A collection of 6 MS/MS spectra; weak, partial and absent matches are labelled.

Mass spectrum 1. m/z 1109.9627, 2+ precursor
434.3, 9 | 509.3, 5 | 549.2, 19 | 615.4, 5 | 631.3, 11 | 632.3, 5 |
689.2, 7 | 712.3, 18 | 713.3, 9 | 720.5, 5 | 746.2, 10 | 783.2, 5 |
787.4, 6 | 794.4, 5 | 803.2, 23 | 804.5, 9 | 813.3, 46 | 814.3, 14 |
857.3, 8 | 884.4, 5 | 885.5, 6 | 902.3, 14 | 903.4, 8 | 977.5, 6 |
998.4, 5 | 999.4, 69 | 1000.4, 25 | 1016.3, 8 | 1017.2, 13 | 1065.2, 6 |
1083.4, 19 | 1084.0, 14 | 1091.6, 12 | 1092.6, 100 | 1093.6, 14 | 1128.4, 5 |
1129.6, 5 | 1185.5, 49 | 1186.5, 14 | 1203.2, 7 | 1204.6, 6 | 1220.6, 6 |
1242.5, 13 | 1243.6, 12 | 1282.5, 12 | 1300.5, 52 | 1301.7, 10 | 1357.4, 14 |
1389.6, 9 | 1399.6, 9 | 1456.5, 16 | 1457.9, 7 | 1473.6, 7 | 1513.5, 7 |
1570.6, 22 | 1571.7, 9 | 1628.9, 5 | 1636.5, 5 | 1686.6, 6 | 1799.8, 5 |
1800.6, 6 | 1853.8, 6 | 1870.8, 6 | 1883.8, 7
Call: no confident match

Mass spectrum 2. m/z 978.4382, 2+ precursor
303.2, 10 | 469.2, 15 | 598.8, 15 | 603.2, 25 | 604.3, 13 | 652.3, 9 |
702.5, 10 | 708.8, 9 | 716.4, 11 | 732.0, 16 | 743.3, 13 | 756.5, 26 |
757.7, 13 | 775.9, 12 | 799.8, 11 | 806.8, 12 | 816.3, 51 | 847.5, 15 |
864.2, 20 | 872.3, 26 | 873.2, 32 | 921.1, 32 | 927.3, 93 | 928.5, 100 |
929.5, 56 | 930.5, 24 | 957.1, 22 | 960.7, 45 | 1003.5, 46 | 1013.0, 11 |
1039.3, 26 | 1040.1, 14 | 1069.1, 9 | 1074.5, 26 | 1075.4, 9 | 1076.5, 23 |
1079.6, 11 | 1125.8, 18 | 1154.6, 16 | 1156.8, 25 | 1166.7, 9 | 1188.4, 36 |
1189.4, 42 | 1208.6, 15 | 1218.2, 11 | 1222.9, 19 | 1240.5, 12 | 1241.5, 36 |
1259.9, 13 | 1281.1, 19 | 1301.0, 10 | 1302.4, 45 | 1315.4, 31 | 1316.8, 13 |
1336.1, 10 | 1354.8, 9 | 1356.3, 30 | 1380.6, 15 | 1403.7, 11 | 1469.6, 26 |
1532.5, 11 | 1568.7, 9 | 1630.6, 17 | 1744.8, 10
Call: NTATVLDSDGSYFM[Carbamidomethyl]YSK [very low, 35%]; else none of these [medium, 65%]
Peak labels:
303.2, 10 (?) | 469.2, 15 (b5-H2O+) | 598.8, 15 (?) | 603.2, 25 (?) | 604.3, 13 (?) | 652.3, 9 (?) |
702.5, 10 (?) | 708.8, 9 (?) | 716.4, 11 (?) | 732.0, 16 (y5+) | 743.3, 13 (?) | 756.5, 26 (?) |
757.7, 13 (?) | 775.9, 12 (?) | 799.8, 11 (?) | 806.8, 12 (?) | 816.3, 51 (?) | 847.5, 15 (?) |
864.2, 20 (?) | 872.3, 26 (?) | 873.2, 32 (?) | 921.1, 32 (y16++) | 927.3, 93 (?) | 928.5, 100 (?) |
929.5, 56 (?) | 930.5, 24 (?) | 957.1, 22 (?) | 960.7, 45 (?) | 1003.5, 46 (?) | 1013.0, 11 (?) |
1039.3, 26 (y8+) | 1040.1, 14 (y8+ iso1) | 1069.1, 9 (?) | 1074.5, 26 (?) | 1075.4, 9 (?) | 1076.5, 23 (?) |
1079.6, 11 (?) | 1125.8, 18 (?) | 1154.6, 16 (y9+) | 1156.8, 25 (?) | 1166.7, 9 (?) | 1188.4, 36 (?) |
1189.4, 42 (?) | 1208.6, 15 (?) | 1218.2, 11 (?) | 1222.9, 19 (?) | 1240.5, 12 (?) | 1241.5, 36 (y10+) |
1259.9, 13 (?) | 1281.1, 19 (?) | 1301.0, 10 (?) | 1302.4, 45 (?) | 1315.4, 31 (?) | 1316.8, 13 (?) |
1336.1, 10 (?) | 1354.8, 9 (?) | 1356.3, 30 (y11+) | 1380.6, 15 (?) | 1403.7, 11 (?) | 1469.6, 26 (y12+) |
1532.5, 11 (?) | 1568.7, 9 (y13+) | 1630.6, 17 (?) | 1744.8, 10 (?)

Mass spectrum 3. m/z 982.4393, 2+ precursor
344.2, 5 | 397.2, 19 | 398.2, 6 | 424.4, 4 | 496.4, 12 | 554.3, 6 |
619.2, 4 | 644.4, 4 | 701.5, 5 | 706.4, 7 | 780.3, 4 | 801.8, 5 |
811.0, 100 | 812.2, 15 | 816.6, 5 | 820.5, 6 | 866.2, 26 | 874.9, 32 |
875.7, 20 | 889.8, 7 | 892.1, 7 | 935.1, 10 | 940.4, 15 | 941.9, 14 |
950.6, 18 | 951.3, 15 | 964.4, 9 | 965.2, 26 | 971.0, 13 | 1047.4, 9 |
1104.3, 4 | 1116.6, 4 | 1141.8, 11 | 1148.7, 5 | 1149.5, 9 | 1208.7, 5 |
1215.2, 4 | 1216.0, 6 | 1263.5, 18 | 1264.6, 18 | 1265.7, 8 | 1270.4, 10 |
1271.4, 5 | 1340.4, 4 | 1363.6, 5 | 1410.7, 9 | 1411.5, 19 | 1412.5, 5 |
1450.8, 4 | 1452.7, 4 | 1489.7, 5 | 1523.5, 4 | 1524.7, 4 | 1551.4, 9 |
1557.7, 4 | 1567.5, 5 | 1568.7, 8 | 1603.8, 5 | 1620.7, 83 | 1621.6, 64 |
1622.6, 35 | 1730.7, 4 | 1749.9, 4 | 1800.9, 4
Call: NTQPIM[Oxidation]DTD[Dehydrated]GSYFVYSK [medium, 65%]; else NTQPIM[Oxidation]DT[Dehydrated]DGSYFVYSK [very low, 10%]; else NTQPIM[Oxidation]D[Dehydrated]TDGSYFVYSK [very low, 10%]; else NTQPIM[Oxidation]DTDGS[Dehydrated]YFVYSK [very low, 10%]
The fragments leave the site open.
Peak labels under the best match:
344.2, 5 (b3+) | 397.2, 19 (y3+) | 398.2, 6 (y3+ iso1) | 424.4, 4 (?) | 496.4, 12 (y4+) | 554.3, 6 (b5+) |
619.2, 4 (?) | 644.4, 4 (?) | 701.5, 5 (b6+) | 706.4, 7 (?) | 780.3, 4 (?) | 801.8, 5 (y14-H2O++) |
811.0, 100 (y14++) | 812.2, 15 (?) | 816.6, 5 (?) | 820.5, 6 (?) | 866.2, 26 (?) | 874.9, 32 (y15++) |
875.7, 20 (?) | 889.8, 7 (?) | 892.1, 7 (?) | 935.1, 10 (?) | 940.4, 15 (?) | 941.9, 14 (?) |
950.6, 18 (y8+) | 951.3, 15 (?) | 964.4, 9 (?) | 965.2, 26 (?) | 971.0, 13 (?) | 1047.4, 9 (y9+) |
1104.3, 4 (?) | 1116.6, 4 (?) | 1141.8, 11 (?) | 1148.7, 5 (?) | 1149.5, 9 (?) | 1208.7, 5 (?) |
1215.2, 4 (?) | 1216.0, 6 (?) | 1263.5, 18 (y11+) | 1264.6, 18 (y11+ iso1) | 1265.7, 8 (?) | 1270.4, 10 (?) |
1271.4, 5 (?) | 1340.4, 4 (?) | 1363.6, 5 (?) | 1410.7, 9 (y12+) | 1411.5, 19 (?) | 1412.5, 5 (?) |
1450.8, 4 (?) | 1452.7, 4 (?) | 1489.7, 5 (?) | 1523.5, 4 (y13+) | 1524.7, 4 (y13+ iso1) | 1551.4, 9 (?) |
1557.7, 4 (?) | 1567.5, 5 (b14+) | 1568.7, 8 (?) | 1603.8, 5 (y14-NH3+) | 1620.7, 83 (y14+) | 1621.6, 64 (y14+ iso1) |
1622.6, 35 (?) | 1730.7, 4 (?) | 1749.9, 4 (?) | 1800.9, 4 (?)

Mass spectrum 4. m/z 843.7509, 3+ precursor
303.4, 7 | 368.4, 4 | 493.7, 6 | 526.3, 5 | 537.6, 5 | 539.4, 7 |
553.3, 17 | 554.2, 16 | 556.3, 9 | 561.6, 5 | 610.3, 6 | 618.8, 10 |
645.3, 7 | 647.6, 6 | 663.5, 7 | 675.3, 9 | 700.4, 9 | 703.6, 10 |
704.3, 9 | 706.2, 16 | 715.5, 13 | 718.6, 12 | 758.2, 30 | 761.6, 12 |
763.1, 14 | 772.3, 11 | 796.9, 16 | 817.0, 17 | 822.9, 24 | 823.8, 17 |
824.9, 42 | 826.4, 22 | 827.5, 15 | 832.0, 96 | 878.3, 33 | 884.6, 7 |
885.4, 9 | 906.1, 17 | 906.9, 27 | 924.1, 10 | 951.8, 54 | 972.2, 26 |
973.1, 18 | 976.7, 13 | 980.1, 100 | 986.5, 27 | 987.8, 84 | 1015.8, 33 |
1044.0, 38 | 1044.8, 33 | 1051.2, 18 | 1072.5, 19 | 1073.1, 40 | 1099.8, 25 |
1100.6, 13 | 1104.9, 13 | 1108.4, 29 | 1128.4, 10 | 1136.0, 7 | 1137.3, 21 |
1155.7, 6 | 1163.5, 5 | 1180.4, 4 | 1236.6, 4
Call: EQQNAFYE[Carbamidomethyl]ILHLPNLTEEQR [medium, 70%]; else none of these [very low, 30%]
Peak labels:
303.4, 7 (y2+) | 368.4, 4 (?) | 493.7, 6 (y8++) | 526.3, 5 (?) | 537.6, 5 (?) | 539.4, 7 (?) |
553.3, 17 (b5-H2O+) | 554.2, 16 (?) | 556.3, 9 (?) | 561.6, 5 (?) | 610.3, 6 (?) | 618.8, 10 (y10++) |
645.3, 7 (y5-NH3+) | 647.6, 6 (?) | 663.5, 7 (?) | 675.3, 9 (y11++) | 700.4, 9 (b6-H2O+) | 703.6, 10 (?) |
704.3, 9 (?) | 706.2, 16 (?) | 715.5, 13 (y17+++ or b11++) | 718.6, 12 (?) | 758.2, 30 (?) | 761.6, 12 (?) |
763.1, 14 (?) | 772.3, 11 (b12++) | 796.9, 16 (?) | 817.0, 17 (?) | 822.9, 24 (?) | 823.8, 17 (?) |
824.9, 42 (y13++) | 826.4, 22 (?) | 827.5, 15 (?) | 832.0, 96 (?) | 878.3, 33 (b14++) | 884.6, 7 (?) |
885.4, 9 (?) | 906.1, 17 (?) | 906.9, 27 (y14++) | 924.1, 10 (?) | 951.8, 54 (?) | 972.2, 26 (?) |
973.1, 18 (?) | 976.7, 13 (?) | 980.1, 100 (y15++) | 986.5, 27 (y8+) | 987.8, 84 (?) | 1015.8, 33 (y16++) |
1044.0, 38 (?) | 1044.8, 33 (?) | 1051.2, 18 (?) | 1072.5, 19 (y17++) | 1073.1, 40 (?) | 1099.8, 25 (y9+) |
1100.6, 13 (y9+ iso1) | 1104.9, 13 (?) | 1108.4, 29 (?) | 1128.4, 10 (?) | 1136.0, 7 (?) | 1137.3, 21 (?) |
1155.7, 6 (?) | 1163.5, 5 (b9-NH3+) | 1180.4, 4 (b9+) | 1236.6, 4 (y10+)

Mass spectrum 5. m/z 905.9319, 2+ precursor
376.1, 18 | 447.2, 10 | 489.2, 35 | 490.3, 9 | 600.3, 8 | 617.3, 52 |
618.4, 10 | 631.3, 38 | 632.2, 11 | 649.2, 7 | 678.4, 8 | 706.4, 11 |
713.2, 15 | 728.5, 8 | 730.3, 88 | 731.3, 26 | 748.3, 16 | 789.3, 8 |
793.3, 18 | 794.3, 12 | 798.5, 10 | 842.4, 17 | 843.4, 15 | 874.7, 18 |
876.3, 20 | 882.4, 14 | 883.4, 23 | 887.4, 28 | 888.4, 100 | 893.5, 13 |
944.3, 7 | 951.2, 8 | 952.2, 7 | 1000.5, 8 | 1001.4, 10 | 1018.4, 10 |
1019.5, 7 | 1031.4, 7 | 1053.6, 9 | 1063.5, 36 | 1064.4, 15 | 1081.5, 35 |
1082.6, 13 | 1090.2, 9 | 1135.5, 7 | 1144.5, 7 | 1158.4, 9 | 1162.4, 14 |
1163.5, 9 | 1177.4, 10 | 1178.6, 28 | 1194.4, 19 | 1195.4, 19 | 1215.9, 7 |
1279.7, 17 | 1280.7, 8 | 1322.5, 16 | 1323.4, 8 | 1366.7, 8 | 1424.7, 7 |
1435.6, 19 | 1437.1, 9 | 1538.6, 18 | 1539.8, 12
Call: [Carbamidomethyl]-NTDGSTDYGILQINSR [very low, 35%]; else NTD[Carbamidomethyl]GSTDYGILQINSR [very low, 30%]; else none of these [very low, 35%]
The fragments leave the site open.
Peak labels under the best match:
376.1, 18 (y3+) | 447.2, 10 (?) | 489.2, 35 (y4+) | 490.3, 9 (y4+ iso1) | 600.3, 8 (y5-NH3+) | 617.3, 52 (y5+) |
618.4, 10 (y5+ iso1) | 631.3, 38 (y11-H2O++) | 632.2, 11 (?) | 649.2, 7 (?) | 678.4, 8 (?) | 706.4, 11 (?) |
713.2, 15 (?) | 728.5, 8 (?) | 730.3, 88 (y6+) | 731.3, 26 (y6+ iso1) | 748.3, 16 (b7+) | 789.3, 8 (?) |
793.3, 18 (?) | 794.3, 12 (?) | 798.5, 10 (?) | 842.4, 17 (?) | 843.4, 15 (y7+) | 874.7, 18 (?) |
876.3, 20 (?) | 882.4, 14 (?) | 883.4, 23 (y8-NH3+) | 887.4, 28 (?) | 888.4, 100 (?) | 893.5, 13 (?) |
944.3, 7 (?) | 951.2, 8 (b9-NH3+) | 952.2, 7 (?) | 1000.5, 8 (?) | 1001.4, 10 (?) | 1018.4, 10 (?) |
1019.5, 7 (?) | 1031.4, 7 (?) | 1053.6, 9 (?) | 1063.5, 36 (y9+) | 1064.4, 15 (y9+ iso1) | 1081.5, 35 (b10+) |
1082.6, 13 (b10+ iso1) | 1090.2, 9 (?) | 1135.5, 7 (?) | 1144.5, 7 (?) | 1158.4, 9 (?) | 1162.4, 14 (?) |
1163.5, 9 (?) | 1177.4, 10 (b11-NH3+) | 1178.6, 28 (y10+) | 1194.4, 19 (b11+) | 1195.4, 19 (?) | 1215.9, 7 (?) |
1279.7, 17 (y11+) | 1280.7, 8 (y11+ iso1) | 1322.5, 16 (b12+) | 1323.4, 8 (b12+ iso1) | 1366.7, 8 (y12+) | 1424.7, 7 (?) |
1435.6, 19 (b13+) | 1437.1, 9 (?) | 1538.6, 18 (y14+) | 1539.8, 12 (?)

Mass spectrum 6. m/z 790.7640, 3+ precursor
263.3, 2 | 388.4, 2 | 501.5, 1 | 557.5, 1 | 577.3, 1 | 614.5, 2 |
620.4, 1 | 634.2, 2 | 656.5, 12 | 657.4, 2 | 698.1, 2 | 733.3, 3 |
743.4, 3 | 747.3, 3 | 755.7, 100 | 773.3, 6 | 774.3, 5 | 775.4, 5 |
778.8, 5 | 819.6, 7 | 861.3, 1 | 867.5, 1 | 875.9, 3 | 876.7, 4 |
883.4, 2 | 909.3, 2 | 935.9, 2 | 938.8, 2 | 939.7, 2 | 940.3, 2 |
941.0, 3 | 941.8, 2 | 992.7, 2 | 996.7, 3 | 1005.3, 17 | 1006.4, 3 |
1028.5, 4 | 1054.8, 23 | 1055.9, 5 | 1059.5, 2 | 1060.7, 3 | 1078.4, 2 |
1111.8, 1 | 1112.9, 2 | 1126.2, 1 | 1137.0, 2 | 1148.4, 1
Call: VYVEELKPTPE[Carbamidomethyl]GDLEILLQK [low, 45%]; else VYVEELKPTPEGD[Carbamidomethyl]LEILLQK [very low, 20%]; else none of these [very low, 35%]
The fragments leave the site open.
Peak labels under the best match:
263.3, 2 (?) | 388.4, 2 (?) | 501.5, 1 (?) | 557.5, 1 (?) | 577.3, 1 (?) | 614.5, 2 (y5+) |
620.4, 1 (?) | 634.2, 2 (?) | 656.5, 12 (y11++) | 657.4, 2 (?) | 698.1, 2 (?) | 733.3, 3 (b6+) |
743.4, 3 (y6+) | 747.3, 3 (?) | 755.7, 100 (y13++) | 773.3, 6 (?) | 774.3, 5 (?) | 775.4, 5 (?) |
778.8, 5 (?) | 819.6, 7 (y14++) | 861.3, 1 (?) | 867.5, 1 (?) | 875.9, 3 (y15++) | 876.7, 4 (?) |
883.4, 2 (?) | 909.3, 2 (?) | 935.9, 2 (?) | 938.8, 2 (?) | 939.7, 2 (?) | 940.3, 2 (?) |
941.0, 3 (?) | 941.8, 2 (?) | 992.7, 2 (?) | 996.7, 3 (?) | 1005.3, 17 (y17++) | 1006.4, 3 (?) |
1028.5, 4 (y9+) | 1054.8, 23 (y18++) | 1055.9, 5 (?) | 1059.5, 2 (b9+) | 1060.7, 3 (?) | 1078.4, 2 (?) |
1111.8, 1 (?) | 1112.9, 2 (?) | 1126.2, 1 (?) | 1137.0, 2 (?) | 1148.4, 1 (?)

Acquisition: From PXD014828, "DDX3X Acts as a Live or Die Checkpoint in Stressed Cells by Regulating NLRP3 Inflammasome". The sample was taken from Mus musculus. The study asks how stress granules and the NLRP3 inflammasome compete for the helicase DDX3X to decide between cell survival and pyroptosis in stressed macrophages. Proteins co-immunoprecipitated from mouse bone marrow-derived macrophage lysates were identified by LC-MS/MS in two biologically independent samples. Peptides were produced with trypsin as the protease. What were the spectra measured on? Q Exactive. Low-resolution MS/MS; allow 0.5 m/z on fragment masses.